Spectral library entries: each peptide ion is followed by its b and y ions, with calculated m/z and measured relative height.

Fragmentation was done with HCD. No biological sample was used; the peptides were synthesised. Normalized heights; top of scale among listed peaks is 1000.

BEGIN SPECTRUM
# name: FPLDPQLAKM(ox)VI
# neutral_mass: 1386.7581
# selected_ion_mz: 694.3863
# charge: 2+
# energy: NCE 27
132.102, int 60 y1;
231.170, int 90 y2;
245.128, int 240 b2;
358.213, int 120 b3;
378.206, int 110 y3;
458.270, int 120 y8^2;
473.239, int 1000 b4;
505.787, int 40 b9^2;
506.301, int 140 y4;
570.292, int 100 b5;
577.338, int 130 y5;
579.305, int 190 b10^2;
620.852, int 460 y11^2;
628.839, int 720 b11^2;
690.422, int 60 y6;
698.351, int 120 b6;
811.435, int 200 b7;
882.472, int 270 b8;
915.533, int 870 y8;
1010.567, int 540 b9;
1030.560, int 230 y9;
1143.644, int 160 y10;
1157.602, int 70 b10
END SPECTRUM

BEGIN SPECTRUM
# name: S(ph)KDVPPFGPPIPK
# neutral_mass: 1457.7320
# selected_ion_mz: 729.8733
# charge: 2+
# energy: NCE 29
147.113, int 20 y1;
244.166, int 250 y2;
411.128, int 40 b3;
475.279, int 100 y9^2;
510.196, int 120 b4;
551.355, int 50 y5;
608.377, int 50 y6;
646.374, int 10 y12^2;
755.445, int 10 y7;
852.498, int 120 y8;
908.391, int 10 b8;
949.551, int 1000 y9;
1048.619, int 240 y10;
1163.646, int 120 y11;
1215.581, int 40 b11
END SPECTRUM

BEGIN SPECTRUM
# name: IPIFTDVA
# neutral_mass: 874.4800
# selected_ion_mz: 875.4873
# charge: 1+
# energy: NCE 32
211.144, int 1000 b2;
324.228, int 410 b3;
471.297, int 280 b4;
572.344, int 80 b5;
687.371, int 570 b6;
762.403, int 190 y7;
786.440, int 150 b7
END SPECTRUM

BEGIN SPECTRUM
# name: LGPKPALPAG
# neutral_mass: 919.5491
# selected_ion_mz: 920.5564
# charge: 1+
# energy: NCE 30
244.129, int 280 y3;
268.166, int 40 b3;
357.213, int 50 y4;
396.261, int 100 b4;
493.313, int 40 b5;
525.303, int 250 y6;
564.350, int 360 b6;
653.398, int 20 y7;
677.434, int 1000 b7;
750.451, int 60 y8;
774.487, int 30 b8;
807.472, int 30 y9;
845.524, int 40 b9
END SPECTRUM

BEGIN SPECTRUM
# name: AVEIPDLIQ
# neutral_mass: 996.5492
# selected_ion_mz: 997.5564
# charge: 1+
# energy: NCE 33
147.076, int 140 y1;
171.113, int 500 b2;
260.160, int 190 y2;
300.155, int 1000 b3;
413.239, int 220 b4;
510.292, int 130 b5;
585.324, int 860 y5;
625.319, int 220 b6;
698.408, int 100 y6;
738.403, int 250 b7
END SPECTRUM

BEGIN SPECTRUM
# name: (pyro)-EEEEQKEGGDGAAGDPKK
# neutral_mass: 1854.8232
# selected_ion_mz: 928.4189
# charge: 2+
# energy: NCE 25
147.113, int 40 y1;
275.208, int 20 y2;
370.124, int 20 b3;
372.261, int 1000 y3;
487.287, int 10 y4;
499.167, int 30 b4;
544.309, int 30 y5;
627.226, int 30 b5;
679.339, int 80 y14^2;
743.405, int 140 y8;
743.860, int 40 y15^2;
755.321, int 10 b6;
808.382, int 30 y16^2;
855.366, int 10 b17^2;
884.363, int 90 b7;
915.453, int 20 y10;
941.385, int 20 b8;
972.474, int 90 y11;
998.406, int 10 b9;
1101.517, int 80 y12;
1113.433, int 120 b10;
1229.612, int 30 y13;
1241.492, int 10 b12;
1312.529, int 10 b13;
1484.577, int 440 b15;
1709.725, int 10 b17
END SPECTRUM

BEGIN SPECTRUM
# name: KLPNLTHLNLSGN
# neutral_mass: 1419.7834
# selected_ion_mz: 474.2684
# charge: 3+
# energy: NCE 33
133.061, int 1000 y1;
190.082, int 287 y2;
242.186, int 234 b2;
277.114, int 53 y3;
402.740, int 138 b7^2;
453.282, int 32 b4;
459.282, int 117 b8^2;
516.303, int 883 b9^2;
572.846, int 117 b10^2;
616.362, int 43 b11^2;
644.872, int 32 b12^2;
667.414, int 32 b6;
804.473, int 53 b7;
917.557, int 21 b8;
1031.600, int 21 b9
END SPECTRUM

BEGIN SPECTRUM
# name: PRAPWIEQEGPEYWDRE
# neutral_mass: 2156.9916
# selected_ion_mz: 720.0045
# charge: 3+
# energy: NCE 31
148.060, int 160 y1;
254.161, int 180 b2;
304.162, int 310 y2;
304.669, int 200 b5^2;
325.198, int 120 b3;
361.211, int 130 b6^2;
384.669, int 30 y5^2;
419.188, int 310 y3;
422.251, int 30 b4;
425.732, int 280 b7^2;
489.761, int 220 b8^2;
497.717, int 570 y7^2;
526.228, int 160 y8^2;
554.283, int 150 b9^2;
582.793, int 100 b10^2;
590.749, int 20 y9^2;
605.268, int 710 y4;
608.330, int 1000 b5;
631.320, int 30 b11^2;
654.778, int 20 y10^2;
695.841, int 50 b12^2;
721.414, int 790 b6;
768.331, int 640 y5;
777.373, int 20 b13^2;
850.457, int 650 b7;
897.374, int 210 y6;
978.516, int 190 b8;
994.427, int 600 y7;
1051.448, int 850 y8;
1107.558, int 220 b9;
1164.580, int 240 b10;
1180.491, int 350 y9;
1308.549, int 120 y10;
1390.675, int 20 b12;
1437.592, int 80 y11
END SPECTRUM

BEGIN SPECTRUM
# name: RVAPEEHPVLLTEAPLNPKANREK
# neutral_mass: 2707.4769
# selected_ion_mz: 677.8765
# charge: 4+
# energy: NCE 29
147.113, int 67 y1;
410.209, int 733 b7^2;
421.746, int 467 y7^2;
458.735, int 267 b8^2;
478.767, int 133 y8^2;
508.270, int 667 b9^2;
553.309, int 333 b5;
564.812, int 600 b10^2;
583.836, int 333 y10^2;
617.337, int 200 y5;
619.354, int 267 y11^2;
621.354, int 400 b11^2;
630.698, int 533 y17^3;
671.878, int 67 b12^2;
682.352, int 600 b6;
683.875, int 200 y12^2;
719.399, int 133 y19^3;
734.399, int 667 y13^2;
736.399, int 467 b13^2;
745.432, int 67 y6;
771.917, int 733 b14^2;
790.941, int 667 y14^2;
819.411, int 1000 b7;
842.484, int 533 y7;
847.483, int 867 y15^2;
876.986, int 67 b16^2;
897.018, int 200 y16^2;
934.007, int 67 b17^2;
945.544, int 533 y17^2;
956.527, int 133 y8;
1166.664, int 200 y10
END SPECTRUM

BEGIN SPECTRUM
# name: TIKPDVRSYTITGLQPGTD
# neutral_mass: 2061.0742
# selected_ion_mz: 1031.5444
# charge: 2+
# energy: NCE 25
389.167, int 1000 y4;
517.225, int 97 y5;
555.314, int 65 b5;
716.893, int 32 b13^2;
773.435, int 65 b14^2;
788.378, int 65 y8;
837.465, int 452 b15^2;
914.502, int 32 b17^2;
924.479, int 129 y17^2;
965.026, int 97 b18^2;
1274.710, int 65 b11;
1545.864, int 97 b14;
1673.922, int 355 b15;
1719.855, int 97 y16
END SPECTRUM

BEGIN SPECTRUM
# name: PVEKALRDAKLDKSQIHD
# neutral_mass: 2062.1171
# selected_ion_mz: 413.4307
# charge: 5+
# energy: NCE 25
134.045, int 130 y1;
197.128, int 140 b2;
271.104, int 80 y2;
300.143, int 20 y5^2;
319.166, int 30 y8^3;
326.171, int 40 b3;
361.865, int 50 y9^3;
364.190, int 50 y6^2;
370.221, int 70 b10^3;
384.188, int 40 y3;
385.544, int 1000 y10^3;
407.915, int 20 b11^3;
421.704, int 120 y7^2;
446.258, int 30 b12^3;
454.266, int 20 b4;
455.261, int 820 b8^2;
478.246, int 380 y8^2;
488.956, int 30 b13^3;
490.780, int 20 b9^2;
513.614, int 40 y13^3;
525.303, int 10 b5;
537.293, int 80 y14^3;
542.293, int 30 y9^2;
554.827, int 40 b10^2;
579.992, int 90 y15^3;
598.348, int 10 b16^3;
599.278, int 70 y5;
623.006, int 50 y16^3;
727.373, int 30 y6;
842.400, int 10 y7
END SPECTRUM

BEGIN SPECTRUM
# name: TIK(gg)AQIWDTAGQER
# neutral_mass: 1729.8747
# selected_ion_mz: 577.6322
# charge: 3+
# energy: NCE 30
175.119, int 180 y1;
215.139, int 270 b2;
304.162, int 40 y2;
328.690, int 40 b5^2;
432.220, int 40 y3;
457.277, int 100 b3;
478.272, int 20 b7^2;
489.242, int 710 y4;
528.314, int 50 b4;
535.785, int 30 b8^2;
560.279, int 570 y5;
656.373, int 230 b5;
661.326, int 710 y6;
758.879, int 160 y12^2;
769.457, int 310 b6;
776.353, int 1000 y7;
962.433, int 410 y8;
1075.517, int 80 y9;
1203.575, int 30 y10
END SPECTRUM

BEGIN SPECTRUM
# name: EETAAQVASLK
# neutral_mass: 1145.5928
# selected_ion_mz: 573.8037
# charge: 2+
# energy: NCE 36
147.113, int 300 y1;
259.092, int 340 b2;
260.197, int 190 y2;
347.229, int 530 y3;
358.719, int 10 y7^2;
360.140, int 50 b3;
418.266, int 660 y4;
517.334, int 570 y5;
645.393, int 430 y6;
716.430, int 1000 y7;
787.467, int 410 y8;
888.515, int 410 y9;
1017.557, int 10 y10
END SPECTRUM